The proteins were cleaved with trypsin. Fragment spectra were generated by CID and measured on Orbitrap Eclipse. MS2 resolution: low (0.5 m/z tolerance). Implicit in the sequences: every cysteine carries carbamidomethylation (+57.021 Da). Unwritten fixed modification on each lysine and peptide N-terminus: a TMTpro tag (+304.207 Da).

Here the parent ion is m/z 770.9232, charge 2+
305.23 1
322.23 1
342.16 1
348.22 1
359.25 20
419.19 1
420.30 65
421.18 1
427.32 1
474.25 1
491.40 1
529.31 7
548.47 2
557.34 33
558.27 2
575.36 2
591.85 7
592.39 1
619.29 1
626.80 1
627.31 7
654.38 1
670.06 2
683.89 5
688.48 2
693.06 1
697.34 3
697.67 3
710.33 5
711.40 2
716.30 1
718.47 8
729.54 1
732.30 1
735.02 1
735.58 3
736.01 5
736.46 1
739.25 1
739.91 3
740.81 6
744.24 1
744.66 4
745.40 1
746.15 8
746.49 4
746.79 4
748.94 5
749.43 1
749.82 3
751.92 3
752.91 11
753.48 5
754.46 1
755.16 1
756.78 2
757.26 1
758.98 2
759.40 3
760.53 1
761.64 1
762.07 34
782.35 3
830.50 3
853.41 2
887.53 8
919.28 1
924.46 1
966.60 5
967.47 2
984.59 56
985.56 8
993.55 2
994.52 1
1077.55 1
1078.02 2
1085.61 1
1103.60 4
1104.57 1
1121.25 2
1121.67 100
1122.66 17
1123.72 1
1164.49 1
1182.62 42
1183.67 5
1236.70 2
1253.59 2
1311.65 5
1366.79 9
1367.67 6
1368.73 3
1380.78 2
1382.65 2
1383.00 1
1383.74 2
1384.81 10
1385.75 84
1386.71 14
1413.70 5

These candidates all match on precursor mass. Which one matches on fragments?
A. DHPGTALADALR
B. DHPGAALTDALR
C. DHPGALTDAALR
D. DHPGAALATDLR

B = DHPGAALTDALR. b and y ions matched in the spectrum: 17 for A, 23 for B, 17 for C and 19 for D.

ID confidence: confident
Peak labels:
  359.25 y3
  575.36 y5
  688.48 y6
  759.40 y7
  830.50 y8
  887.53 y9
  984.59 y10
  1121.67 y11
  420.30 b1
  557.34 b2
  782.35 b5
  853.41 b6
  1182.62 b9
  1366.79 b11
  1103.60 y11-H2O
  1236.70 b10-NH3
  529.31 a2
  762.07 p-H2O 2+
  421.18 b1 isotope
  760.53 y7 isotope
  985.56 y10 isotope
  1122.66 y11 isotope
  1183.67 b9 isotope
  1367.67 b11 isotope